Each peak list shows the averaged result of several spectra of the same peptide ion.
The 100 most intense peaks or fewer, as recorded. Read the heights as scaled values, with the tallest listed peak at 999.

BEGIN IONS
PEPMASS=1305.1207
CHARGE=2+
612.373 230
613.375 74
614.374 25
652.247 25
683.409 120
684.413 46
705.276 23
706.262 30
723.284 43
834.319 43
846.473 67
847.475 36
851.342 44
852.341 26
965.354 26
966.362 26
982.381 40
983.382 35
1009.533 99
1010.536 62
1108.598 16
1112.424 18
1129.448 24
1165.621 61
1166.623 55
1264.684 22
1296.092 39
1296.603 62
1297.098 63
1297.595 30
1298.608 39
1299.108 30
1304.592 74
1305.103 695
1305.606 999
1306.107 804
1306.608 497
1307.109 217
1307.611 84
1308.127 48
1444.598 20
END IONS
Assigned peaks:
612.373  y6
683.409  y7 +A
846.473  y8 +Y
1009.533  y9 +Y
1108.598  y10 +V
1165.621  y11 +G
1264.684  y12 +V
652.247  b6
723.284  b7 +A
851.342  b8 +Q
982.381  b9 +M
1129.448  b10 +F
705.276  b7-H2O
706.262  b7-NH3
834.319  b8-NH3
965.354  b9-NH3
1112.424  b10-NH3
1296.092  prec-H2O(2+)
1305.103  prec(2+)
613.375  y6 M+1
614.374  y6 M+2
684.413  y7 M+1
847.475  y8 M+1
852.341  b8 M+1
966.362  b9-NH3 M+1
983.382  b9 M+1
1010.536  y9 M+1
1166.623  y11 M+1
1296.603  prec-H2O(2+) M+1
1297.098  prec-H2O(2+) M+2
1297.595  prec-H2O(2+) M+3
1305.606  prec(2+) M+1
1306.107  prec(2+) M+2
1306.608  prec(2+) M+3
Ranking: {"QGDTSYAQMFTDVGVYYAPGAVLR": "99%"}
Modifications: none
Theoretical neutral mass: 2608.2268 Da
Intensity explained: 90%

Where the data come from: Sample from Zea mays. Ions fragmented via CID.